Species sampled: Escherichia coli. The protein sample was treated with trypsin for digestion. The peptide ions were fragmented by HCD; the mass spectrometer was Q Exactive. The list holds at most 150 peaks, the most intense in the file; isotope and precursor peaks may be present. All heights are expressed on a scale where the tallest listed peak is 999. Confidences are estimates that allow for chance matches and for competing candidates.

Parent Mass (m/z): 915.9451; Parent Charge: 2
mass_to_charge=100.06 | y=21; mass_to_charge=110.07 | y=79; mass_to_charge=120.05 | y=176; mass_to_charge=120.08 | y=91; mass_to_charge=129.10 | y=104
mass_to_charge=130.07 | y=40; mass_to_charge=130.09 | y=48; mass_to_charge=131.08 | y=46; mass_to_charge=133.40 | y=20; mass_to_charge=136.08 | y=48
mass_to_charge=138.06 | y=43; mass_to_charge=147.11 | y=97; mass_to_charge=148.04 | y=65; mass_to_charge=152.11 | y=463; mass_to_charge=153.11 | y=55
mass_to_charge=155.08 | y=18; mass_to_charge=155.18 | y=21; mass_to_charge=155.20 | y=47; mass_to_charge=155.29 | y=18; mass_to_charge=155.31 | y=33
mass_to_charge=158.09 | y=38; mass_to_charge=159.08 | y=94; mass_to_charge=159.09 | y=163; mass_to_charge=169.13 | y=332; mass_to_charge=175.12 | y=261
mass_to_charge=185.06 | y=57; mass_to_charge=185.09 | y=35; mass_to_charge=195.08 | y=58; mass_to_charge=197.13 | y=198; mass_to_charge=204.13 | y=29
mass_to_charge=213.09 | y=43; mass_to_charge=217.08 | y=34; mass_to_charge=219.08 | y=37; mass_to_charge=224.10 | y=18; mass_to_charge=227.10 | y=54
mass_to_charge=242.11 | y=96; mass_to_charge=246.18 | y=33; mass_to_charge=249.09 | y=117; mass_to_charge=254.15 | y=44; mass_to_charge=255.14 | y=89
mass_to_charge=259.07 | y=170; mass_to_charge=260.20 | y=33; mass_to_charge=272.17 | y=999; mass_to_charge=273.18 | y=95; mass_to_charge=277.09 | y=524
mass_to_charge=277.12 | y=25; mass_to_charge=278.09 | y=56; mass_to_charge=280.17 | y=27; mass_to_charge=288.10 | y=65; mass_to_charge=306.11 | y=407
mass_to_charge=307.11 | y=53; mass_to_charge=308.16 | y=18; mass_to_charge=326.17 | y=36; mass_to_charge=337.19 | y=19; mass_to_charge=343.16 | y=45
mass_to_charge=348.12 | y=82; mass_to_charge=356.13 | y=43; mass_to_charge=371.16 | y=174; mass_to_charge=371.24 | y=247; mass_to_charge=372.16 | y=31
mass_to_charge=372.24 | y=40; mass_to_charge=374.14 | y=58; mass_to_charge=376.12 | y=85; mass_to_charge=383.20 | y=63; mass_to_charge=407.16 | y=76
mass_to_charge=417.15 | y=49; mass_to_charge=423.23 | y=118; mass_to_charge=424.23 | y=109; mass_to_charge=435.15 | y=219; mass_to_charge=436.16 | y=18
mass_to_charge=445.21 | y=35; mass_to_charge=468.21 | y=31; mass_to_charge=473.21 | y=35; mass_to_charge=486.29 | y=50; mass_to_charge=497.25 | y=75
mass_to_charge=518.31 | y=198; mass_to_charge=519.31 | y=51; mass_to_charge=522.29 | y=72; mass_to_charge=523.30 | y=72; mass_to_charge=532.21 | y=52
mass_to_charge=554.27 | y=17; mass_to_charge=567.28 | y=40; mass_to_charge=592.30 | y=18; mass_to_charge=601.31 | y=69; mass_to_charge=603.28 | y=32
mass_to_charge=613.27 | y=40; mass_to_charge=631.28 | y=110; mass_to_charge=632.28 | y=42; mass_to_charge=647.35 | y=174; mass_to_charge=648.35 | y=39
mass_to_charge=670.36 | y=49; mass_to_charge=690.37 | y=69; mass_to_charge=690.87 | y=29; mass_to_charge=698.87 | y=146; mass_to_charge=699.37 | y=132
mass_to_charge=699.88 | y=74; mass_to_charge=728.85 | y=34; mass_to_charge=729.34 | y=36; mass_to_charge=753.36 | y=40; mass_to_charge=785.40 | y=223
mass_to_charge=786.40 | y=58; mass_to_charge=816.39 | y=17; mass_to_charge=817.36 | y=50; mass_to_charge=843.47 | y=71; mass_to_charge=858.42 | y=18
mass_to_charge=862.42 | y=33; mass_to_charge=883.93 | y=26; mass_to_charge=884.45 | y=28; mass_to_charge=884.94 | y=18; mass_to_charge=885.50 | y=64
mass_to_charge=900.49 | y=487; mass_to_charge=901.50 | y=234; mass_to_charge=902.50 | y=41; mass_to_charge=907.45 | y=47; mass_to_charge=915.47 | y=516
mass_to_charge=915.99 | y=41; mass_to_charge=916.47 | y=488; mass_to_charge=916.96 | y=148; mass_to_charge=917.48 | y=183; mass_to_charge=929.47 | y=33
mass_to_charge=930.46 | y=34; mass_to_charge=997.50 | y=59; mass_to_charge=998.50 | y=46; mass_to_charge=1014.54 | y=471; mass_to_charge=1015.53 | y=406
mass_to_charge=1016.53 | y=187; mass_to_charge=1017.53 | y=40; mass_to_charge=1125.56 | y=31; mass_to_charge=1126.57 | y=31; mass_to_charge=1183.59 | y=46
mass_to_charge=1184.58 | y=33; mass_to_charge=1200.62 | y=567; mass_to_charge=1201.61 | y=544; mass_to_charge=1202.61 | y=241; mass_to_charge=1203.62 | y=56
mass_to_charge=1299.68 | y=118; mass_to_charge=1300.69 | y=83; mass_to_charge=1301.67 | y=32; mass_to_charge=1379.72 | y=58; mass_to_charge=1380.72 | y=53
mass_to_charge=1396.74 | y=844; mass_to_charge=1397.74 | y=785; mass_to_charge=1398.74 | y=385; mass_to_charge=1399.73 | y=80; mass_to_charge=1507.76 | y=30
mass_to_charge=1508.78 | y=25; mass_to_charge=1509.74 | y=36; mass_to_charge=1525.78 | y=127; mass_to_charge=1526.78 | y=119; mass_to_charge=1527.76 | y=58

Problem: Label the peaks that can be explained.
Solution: 120.08 -> imm(F), 131.08 -> a2+, 158.09 -> y1-NH3+, 159.08 -> b2+, 159.09 -> imm(W), 169.13 -> internal-PV-CO, 175.12 -> y1+, 197.13 -> internal-PV, 219.08 -> internal-AM[+15.9949], 227.10 -> internal-EP, 242.11 -> b3-CH4SO+, 249.09 -> internal-M[+15.9949]E-CO, 254.15 -> internal-GK[+68.0262], 255.14 -> y2-NH3+, 259.07 -> internal-M[+15.9949]E-H2O, 272.17 -> y2+, 273.18 -> y2+ M+1, 277.09 -> internal-M[+15.9949]E, 278.09 -> internal-M[+15.9949]E M+1, 288.10 -> b3-H2O+, 306.11 -> b3+, 307.11 -> b3+ M+1, 308.16 -> internal-K[+68.0262]E-H2O, 326.17 -> internal-K[+68.0262]E, 348.12 -> internal-AM[+15.9949]E, 356.13 -> internal-M[+15.9949]EP-H2O, 371.16 -> b4-CH4SO+, 371.24 -> y3+, 372.16 -> b4-CH4SO+ M+1, 372.24 -> y3+ M+1, 374.14 -> internal-M[+15.9949]EP, 407.16 -> a4+, 417.15 -> b4-H2O+, 435.15 -> b4+, 436.16 -> b4+ M+1, 468.21 -> b5-CH4SO+, 473.21 -> internal-M[+15.9949]EPV, 497.25 -> internal-PVWN, 518.31 -> y4+, 519.31 -> y4+ M+1, 532.21 -> b5+, 554.27 -> internal-WNGK[+68.0262], 567.28 -> b6-CH4SO+, 592.30 -> y9-NH3++, 603.28 -> a6+, 613.27 -> b6-H2O+, 631.28 -> b6+, 632.28 -> b6+ M+1, 647.35 -> y5+, 648.35 -> y5+ M+1, 690.37 -> y11-NH3++, 690.87 -> y11-NH3++ M+1, 698.87 -> y11++, 699.37 -> y11++ M+1, 699.88 -> y11++ M+2, 753.36 -> b7-CH4SO+, 817.36 -> b7+, 843.47 -> y6+, 900.49 -> y7+, 901.50 -> y7+ M+1, 902.50 -> y7+ M+2, 997.50 -> y8-NH3+, 998.50 -> y8-NH3+ M+1, 1014.54 -> y8+, 1183.59 -> y9-NH3+, 1200.62 -> y9+, 1201.61 -> y9+ M+1, 1202.61 -> y9+ M+2, 1203.62 -> y9+ M+3, 1299.68 -> y10+, 1300.69 -> y10+ M+1, 1379.72 -> y11-NH3+, 1380.72 -> y11-NH3+ M+1, 1396.74 -> y11+, 1397.74 -> y11+ M+1, 1398.74 -> y11+ M+2, 1507.76 -> y12-H2O+, 1525.78 -> y12+, 1526.78 -> y12+ M+1

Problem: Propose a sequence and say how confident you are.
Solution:
1. SAM[+15.9949]EPVWNGK[+68.0262]EFVPR (confidence 0.99)

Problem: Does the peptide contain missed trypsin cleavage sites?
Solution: No missed sites.